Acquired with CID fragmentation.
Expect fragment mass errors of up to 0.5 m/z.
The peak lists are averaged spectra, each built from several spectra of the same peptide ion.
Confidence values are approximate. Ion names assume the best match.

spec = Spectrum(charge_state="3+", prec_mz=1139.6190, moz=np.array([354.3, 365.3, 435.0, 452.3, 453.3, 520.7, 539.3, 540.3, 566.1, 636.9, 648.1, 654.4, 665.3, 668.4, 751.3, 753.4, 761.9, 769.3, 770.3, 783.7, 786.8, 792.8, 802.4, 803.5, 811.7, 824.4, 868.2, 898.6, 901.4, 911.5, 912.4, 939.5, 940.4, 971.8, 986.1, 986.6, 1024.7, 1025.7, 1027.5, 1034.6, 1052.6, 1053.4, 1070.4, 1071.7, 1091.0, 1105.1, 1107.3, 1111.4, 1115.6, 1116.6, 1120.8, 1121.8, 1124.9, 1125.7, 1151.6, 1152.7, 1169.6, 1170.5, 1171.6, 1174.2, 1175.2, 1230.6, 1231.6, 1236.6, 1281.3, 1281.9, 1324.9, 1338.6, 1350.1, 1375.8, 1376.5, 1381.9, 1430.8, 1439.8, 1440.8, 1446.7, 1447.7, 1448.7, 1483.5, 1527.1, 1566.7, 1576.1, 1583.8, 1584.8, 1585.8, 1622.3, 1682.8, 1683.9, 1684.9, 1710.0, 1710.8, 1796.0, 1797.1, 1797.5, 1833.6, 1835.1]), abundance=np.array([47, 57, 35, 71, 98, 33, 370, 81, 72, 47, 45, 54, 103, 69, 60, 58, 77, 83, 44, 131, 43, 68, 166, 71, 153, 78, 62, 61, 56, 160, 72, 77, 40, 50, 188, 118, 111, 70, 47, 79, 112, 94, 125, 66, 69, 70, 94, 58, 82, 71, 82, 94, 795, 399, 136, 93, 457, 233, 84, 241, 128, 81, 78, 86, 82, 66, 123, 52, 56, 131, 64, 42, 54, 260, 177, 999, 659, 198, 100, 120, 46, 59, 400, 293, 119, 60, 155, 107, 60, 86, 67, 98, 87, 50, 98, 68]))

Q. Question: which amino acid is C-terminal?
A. The residue is arginine (R).

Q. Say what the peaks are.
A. 654.4 -> y5; 753.4 -> y6; 824.4 -> y7; 911.5 -> y8; 1024.7 -> y9; 1236.6 -> y11; 1446.7 -> y13; 1583.8 -> y14; 1682.8 -> y15; 1796.0 -> y16; 898.6 -> y16²⁺; 1124.9 -> y20²⁺; 1174.2 -> y21²⁺; 1230.6 -> y22²⁺; 1281.3 -> y23²⁺; 1324.9 -> y24²⁺; 1527.1 -> y28²⁺; 1107.3 -> y31³⁺; 365.3 -> b4; 668.4 -> b7; 769.3 -> b8; 1070.4 -> b11; 1169.6 -> b12; 811.7 -> b16²⁺; 868.2 -> b17²⁺; 986.1 -> b19²⁺; 1034.6 -> b20²⁺; 1091.0 -> b21²⁺; 1115.6 -> y20-H2O²⁺; 751.3 -> b8-H2O; 1052.6 -> b11-H2O; 1151.6 -> b12-H2O; 802.4 -> b16-H2O²⁺; 539.3 -> y4 or b6; 1439.8 -> y26²⁺ or b28²⁺; 1483.5 -> y27²⁺ or b29²⁺; 770.3 -> b8 13C; 912.4 -> y8 13C; 1025.7 -> y9 13C; 1053.4 -> b11-H2O 13C; 1152.7 -> b12-H2O 13C; 1170.5 -> b12 13C; 1447.7 -> y13 13C; 1584.8 -> y14 13C; 1683.9 -> y15 13C; 1797.1 -> y16 13C

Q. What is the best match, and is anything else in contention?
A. PPAVSSETSTIVPQQVIVHPLVLLSAVDSYNR
Posterior probability: 0.99

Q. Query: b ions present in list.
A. b4, b7, b8, b11, b12, b16, b17, b19, b20 and b21.